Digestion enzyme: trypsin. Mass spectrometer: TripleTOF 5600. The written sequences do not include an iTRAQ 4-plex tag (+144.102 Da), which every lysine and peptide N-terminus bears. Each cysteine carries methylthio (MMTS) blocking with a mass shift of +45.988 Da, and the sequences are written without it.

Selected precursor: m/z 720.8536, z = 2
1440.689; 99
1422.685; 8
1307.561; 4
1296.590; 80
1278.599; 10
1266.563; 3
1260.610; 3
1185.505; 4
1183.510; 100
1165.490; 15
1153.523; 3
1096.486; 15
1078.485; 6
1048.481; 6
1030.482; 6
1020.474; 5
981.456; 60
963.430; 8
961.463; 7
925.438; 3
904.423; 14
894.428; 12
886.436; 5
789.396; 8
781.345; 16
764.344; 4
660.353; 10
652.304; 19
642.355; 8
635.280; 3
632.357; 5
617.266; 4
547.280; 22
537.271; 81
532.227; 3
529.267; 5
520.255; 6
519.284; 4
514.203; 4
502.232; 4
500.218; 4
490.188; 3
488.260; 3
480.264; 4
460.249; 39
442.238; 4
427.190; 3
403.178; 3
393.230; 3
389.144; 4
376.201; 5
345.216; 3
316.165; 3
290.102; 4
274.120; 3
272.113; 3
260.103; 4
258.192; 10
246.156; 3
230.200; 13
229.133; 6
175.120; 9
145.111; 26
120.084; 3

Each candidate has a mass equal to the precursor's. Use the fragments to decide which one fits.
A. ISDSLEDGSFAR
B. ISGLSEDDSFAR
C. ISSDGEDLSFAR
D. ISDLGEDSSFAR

Candidate A. The matched b and y ions number 18 for A, 9 for B, 11 for C and 11 for D.

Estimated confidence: 99%
Interpreted peaks: y1 = 175.120, y2-NH3 = 229.133, a1 = 230.200, y2 = 246.156, b1 = 258.192, y3-NH3 = 376.201, y3 = 393.230, internal SDSL = 403.178, b3-H2O = 442.238, b3 = 460.249, y4 = 480.264, a4 = 519.284, y5-NH3 = 520.255, b4-H2O = 529.267, y5 = 537.271, b4 = 547.280, y6-NH3 = 635.280, b5-H2O = 642.355, y6 = 652.304, y7 = 781.345, b6 = 789.396, b7-H2O = 886.436, y8 = 894.428, b7 = 904.423, b8 = 961.463, y9 = 981.456, b9-H2O = 1030.482, b9 = 1048.481, y10-H2O = 1078.485, y10 = 1096.486, y11-H2O = 1165.490, y11 = 1183.510